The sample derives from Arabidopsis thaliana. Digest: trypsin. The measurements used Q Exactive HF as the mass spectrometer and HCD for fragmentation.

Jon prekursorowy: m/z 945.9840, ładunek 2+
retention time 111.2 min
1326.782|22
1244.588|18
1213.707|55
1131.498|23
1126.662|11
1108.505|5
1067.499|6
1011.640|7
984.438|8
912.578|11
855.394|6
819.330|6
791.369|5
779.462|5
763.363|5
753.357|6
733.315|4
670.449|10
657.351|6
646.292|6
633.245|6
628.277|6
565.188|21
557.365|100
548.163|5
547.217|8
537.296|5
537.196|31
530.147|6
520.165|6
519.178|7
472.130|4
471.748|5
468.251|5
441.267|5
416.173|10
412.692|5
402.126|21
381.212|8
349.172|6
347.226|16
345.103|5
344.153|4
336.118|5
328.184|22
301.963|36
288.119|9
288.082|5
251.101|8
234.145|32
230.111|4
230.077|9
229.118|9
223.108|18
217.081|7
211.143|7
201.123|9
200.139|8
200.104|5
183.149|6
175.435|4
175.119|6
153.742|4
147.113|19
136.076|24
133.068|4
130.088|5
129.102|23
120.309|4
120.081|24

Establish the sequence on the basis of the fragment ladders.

The precursor ion (m/z 945.9840, charge 2+) has a neutral mass of 1889.953 Da.

y series, C-terminal residue first, counted from water plus a proton (19.018):
y1 147.113: +128.095 = K
y2 234.145: +87.032 = S
y3 347.226: +113.081 = L/I
y5 557.365: +210.139 = a gap that fits L/I + P (order open)
y6 670.449: +113.084 = L/I
y8 912.578: +242.129 = a gap that fits E + L/I, or K + N (order open)
y9 1011.640: +99.062 = V
y10 1126.662: +115.022 = D
y11 1213.707: +87.045 = S
y12 1326.782: +113.075 = L/I
Last y ion to MH+: 564.18 = an unread stretch

b series, read from the N-terminus, beginning at a proton (1.007):
b2 230.077: +229.070 = a gap that fits D + N (order open)
b3 345.103: +115.026 = D
b4 402.126: +57.023 = G
b5 565.188: +163.062 = Y

Partial sequence: <gap 229.070>DGYLSDV<gap 242.129>L<gap 210.139>LSK. Leu and Ile weigh the same, so both are written L.

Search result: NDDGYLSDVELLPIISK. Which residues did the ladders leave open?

ND weighs 229.070, for the gap of 229.070.
EL weighs 242.127, for the gap of 242.129.
PI weighs 210.137, for the gap of 210.139.
Total: 1889.962 Da calculated, 1889.953 Da from the precursor.

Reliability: 0.90
Peak assignments:
mz,ion
557.365,y5+
1213.707,y11+
234.145,y2+
537.196,a5+
136.076,Y immonium
129.102,y1-H2O+
1326.782,y12+
565.188,b5+
402.126,b4+
147.113,y1+
347.226,y3+
1126.662,y10+
912.578,y8+
670.449,y6+
201.123,LS internal
230.077,b2+
229.118,VE internal
1011.640,y9+
211.143,LP internal
183.149,LP-CO internal
345.103,b3+
548.163,b5-NH3+
130.088,y1-NH3+
336.118,DGY internal
288.082,DDG internal
Probable co-eluting peptide: SEAQMVIFEAM[Oxidation]DDLFK (2+), giving b2+ 217.081, b3+ 288.119, b5+ 547.217, y7+ 855.394, y8+ 984.438, y9+ 1131.498, y10+ 1244.588